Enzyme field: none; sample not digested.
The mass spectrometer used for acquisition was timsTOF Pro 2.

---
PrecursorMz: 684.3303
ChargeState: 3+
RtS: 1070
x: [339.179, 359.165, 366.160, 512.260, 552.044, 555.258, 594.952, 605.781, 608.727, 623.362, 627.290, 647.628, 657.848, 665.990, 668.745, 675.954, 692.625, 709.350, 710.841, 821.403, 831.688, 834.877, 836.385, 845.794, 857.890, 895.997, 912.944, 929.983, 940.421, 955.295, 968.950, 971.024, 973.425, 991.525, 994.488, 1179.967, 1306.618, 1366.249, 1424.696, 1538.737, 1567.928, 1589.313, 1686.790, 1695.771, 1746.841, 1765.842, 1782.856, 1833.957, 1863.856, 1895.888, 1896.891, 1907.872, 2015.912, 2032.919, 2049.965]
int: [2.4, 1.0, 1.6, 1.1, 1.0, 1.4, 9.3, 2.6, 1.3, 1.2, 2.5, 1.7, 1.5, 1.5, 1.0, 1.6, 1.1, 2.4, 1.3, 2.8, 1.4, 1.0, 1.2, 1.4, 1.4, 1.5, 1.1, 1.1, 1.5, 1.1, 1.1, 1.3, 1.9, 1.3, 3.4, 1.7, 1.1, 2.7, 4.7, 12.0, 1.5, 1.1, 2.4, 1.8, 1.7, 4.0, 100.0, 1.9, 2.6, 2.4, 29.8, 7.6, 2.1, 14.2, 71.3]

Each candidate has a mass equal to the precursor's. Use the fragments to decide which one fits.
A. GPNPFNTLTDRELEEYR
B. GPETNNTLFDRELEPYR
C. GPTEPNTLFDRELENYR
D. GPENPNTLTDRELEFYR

Option: A; peptide: GPNPFNTLTDRELEEYR. The counts of b and y ions that match are 9 for A, 2 for B, 1 for C and 1 for D.

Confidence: 99%
Fragment assignments: 359.165 is NPF internal | 555.258 is y8^2 | 594.952 is y14^3 | 605.781 is y9^2 | 627.290 is b6 | 709.350 is y5 | 834.877 is y13-NH3^2 | 940.421 is y15-NH3^2 | 994.488 is y7 | 1306.618 is y10-NH3 | 1424.696 is y11 | 1538.737 is y12 | 1695.771 is b15-H2O | 1765.842 is y14-NH3 | 1782.856 is y14 | 1896.891 is y15